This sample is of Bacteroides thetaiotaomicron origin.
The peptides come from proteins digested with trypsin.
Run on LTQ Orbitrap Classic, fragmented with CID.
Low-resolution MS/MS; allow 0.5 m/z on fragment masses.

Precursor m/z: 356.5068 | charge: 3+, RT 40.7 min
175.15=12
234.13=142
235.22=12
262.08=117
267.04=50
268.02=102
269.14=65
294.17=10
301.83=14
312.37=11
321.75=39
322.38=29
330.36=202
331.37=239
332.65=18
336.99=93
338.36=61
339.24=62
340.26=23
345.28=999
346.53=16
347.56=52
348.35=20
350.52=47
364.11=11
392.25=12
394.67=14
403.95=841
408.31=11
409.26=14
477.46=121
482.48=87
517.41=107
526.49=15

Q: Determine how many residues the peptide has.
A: It has 9 residues.

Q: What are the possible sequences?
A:
- NFFGGHNFK | near certain

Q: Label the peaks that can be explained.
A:
- 262.08: b2+ or b5++
- 330.36: y6++
- 350.52: parent-H2O+++
- 403.95: y7++
- 477.46: y8++

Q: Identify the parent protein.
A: DNA-binding protein (BatF92_21130, A0A0P0F5E1), residues 37 to 45.

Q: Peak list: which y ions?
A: y6, y7 and y8.

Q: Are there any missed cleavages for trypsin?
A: No.

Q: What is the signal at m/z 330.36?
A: m/z 330.36, ion y6++, the last 6 residues (GGHNFK), charge 2+.